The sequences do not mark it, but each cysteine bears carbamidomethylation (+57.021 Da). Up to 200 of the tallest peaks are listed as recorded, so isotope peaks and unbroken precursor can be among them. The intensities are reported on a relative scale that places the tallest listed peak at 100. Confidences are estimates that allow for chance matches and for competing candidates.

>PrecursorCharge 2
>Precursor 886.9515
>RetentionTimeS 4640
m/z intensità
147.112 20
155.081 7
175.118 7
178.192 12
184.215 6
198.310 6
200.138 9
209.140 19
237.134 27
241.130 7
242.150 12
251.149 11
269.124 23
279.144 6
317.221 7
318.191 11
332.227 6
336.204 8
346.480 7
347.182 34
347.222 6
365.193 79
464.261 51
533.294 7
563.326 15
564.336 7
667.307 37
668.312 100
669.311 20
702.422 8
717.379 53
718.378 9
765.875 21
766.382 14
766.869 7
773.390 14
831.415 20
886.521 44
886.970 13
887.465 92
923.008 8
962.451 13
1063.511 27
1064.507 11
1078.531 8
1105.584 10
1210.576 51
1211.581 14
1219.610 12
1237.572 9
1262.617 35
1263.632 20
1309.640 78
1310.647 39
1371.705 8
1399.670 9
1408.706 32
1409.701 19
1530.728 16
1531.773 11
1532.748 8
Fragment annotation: 147.112 [y(1)], 317.221 [y(3)], 533.294 [y(5)], 717.379 [y(7)], 831.415 [y(8)], 962.451 [y(9)], 1063.511 [y(10)], 1210.576 [y(11)], 1309.640 [y(12)], 1408.706 [y(13)], 773.390 [y(14) 2+], 365.193 [b(3)], 464.261 [b(4)], 563.326 [b(5)], 347.182 [b(3)-H2O], 200.138 [a(2)], 209.140 [int(HV-CO)], 237.134 [int(HV)], 251.149 [int(LH)], 336.204 [int(HVV)], 718.378 [y(7) 13C], 1064.507 [y(10) 13C], 1211.581 [y(11) 13C], 1310.647 [y(12) 13C], 1409.701 [y(13) 13C]
Top hit: NLHVVFTMNPSSEGLK
Estimated confidence: firm, 99%
Chemical formula: C78H125N21O24S
Theoretical neutral mass: 1771.8927 Da
Error: -2.4 ppm
Bond coverage: 11 of 15
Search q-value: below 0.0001
Protein: Cytoplasmic dynein 1 heavy chain 1 (DYNC1H1, Q14204)
Taxon: Homo sapiens
Order not shown by the fragments: N1-L2, P10-S11, S12-E13, G14-L15

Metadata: Species sampled: Homo sapiens. Recorded for this sample: material: retinal pigment epithelium, organelle-enriched fraction; clinical group: early AMD (Minnesota Grading System stage 2). Cleavage enzyme: trypsin. Data were collected on Orbitrap Fusion Lumos.